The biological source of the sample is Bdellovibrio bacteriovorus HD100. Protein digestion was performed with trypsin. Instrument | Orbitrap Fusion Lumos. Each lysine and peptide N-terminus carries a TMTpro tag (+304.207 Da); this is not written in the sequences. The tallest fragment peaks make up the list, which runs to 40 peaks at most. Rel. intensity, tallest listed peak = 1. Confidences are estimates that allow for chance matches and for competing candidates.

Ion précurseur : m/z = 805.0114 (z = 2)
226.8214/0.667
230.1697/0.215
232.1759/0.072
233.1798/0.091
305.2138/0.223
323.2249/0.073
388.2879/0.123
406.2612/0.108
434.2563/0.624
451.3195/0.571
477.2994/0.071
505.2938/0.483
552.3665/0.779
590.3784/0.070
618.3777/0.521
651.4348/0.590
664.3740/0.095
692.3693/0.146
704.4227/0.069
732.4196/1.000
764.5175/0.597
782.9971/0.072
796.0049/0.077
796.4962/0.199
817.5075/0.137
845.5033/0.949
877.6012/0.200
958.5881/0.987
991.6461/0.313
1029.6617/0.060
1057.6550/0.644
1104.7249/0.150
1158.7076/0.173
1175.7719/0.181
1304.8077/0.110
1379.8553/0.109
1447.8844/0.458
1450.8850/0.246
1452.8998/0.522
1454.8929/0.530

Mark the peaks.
{"y(1)": 451.3195, "y(2)": 552.3665, "y(3)": 651.4348, "y(4)": 764.5175, "y(5)": 877.6012, "y(6)": 991.6461, "y(7)": 1104.7249, "y(8)": 1175.7719, "b(1)": 434.2563, "b(2)": 505.2938, "b(3)": 618.3777, "b(4)": 732.4196, "b(5)": 845.5033, "b(6)": 958.5881, "b(7)": 1057.6550, "b(8)": 1158.7076, "a(1)": 406.2612, "a(2)": 477.2994, "a(3)": 590.3784, "a(4)": 704.4227, "a(5)": 817.5075, "a(7)": 1029.6617, "p-H2O++": 796.0049, "p-NH3++": 796.4962, "whole tag": 305.2138}

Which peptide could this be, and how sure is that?
EALNILVTK (prob. 0.99)